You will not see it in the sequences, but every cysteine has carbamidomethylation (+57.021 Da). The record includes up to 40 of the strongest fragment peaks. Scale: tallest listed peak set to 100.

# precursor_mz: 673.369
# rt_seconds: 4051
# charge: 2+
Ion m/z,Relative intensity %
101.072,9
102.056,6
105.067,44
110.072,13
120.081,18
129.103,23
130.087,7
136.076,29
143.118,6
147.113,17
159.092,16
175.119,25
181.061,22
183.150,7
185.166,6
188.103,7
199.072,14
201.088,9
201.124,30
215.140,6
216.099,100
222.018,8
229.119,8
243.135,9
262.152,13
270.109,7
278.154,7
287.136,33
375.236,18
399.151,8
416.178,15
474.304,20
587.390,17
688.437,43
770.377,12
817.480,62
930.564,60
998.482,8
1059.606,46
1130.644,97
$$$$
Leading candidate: SQAELETLVLSR
Posterior probability: 99%
PTMs: none
Formula: C57H100N16O21
Monoisotopic mass: 1344.7249 Da
Explained intensity: 72%
From protein: Perilipin-5 (PLIN5, Q00G26)
Protein positions: 277-288
Species: Homo sapiens
Observed mass: 1344.723 Da
Order not fixed by the main ion series: S1-Q2
Interpreted peaks: 101.072: immonium Q | 102.056: immonium E | 175.119: y1 | 188.103: a2 | 199.072: b2-NH3 | 201.088: internal AE | 201.124: internal LS | 215.140: internal TL | 216.099: b2 | 243.135: internal EL | 262.152: y2 | 270.109: b3-NH3 | 287.136: b3 | 375.236: y3 | 399.151: b4-NH3 | 416.178: b4 | 474.304: y4 | 587.390: y5 | 688.437: y6 | 817.480: y7 | 930.564: y8 | 1059.606: y9 | 1130.644: y10

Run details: The origin of the sample is Homo sapiens. Conditions of this sample: material: kidney tissue; method: LC-MS/MS, Q Exactive HF. Protease: trypsin. The data were collected using HCD fragmentation.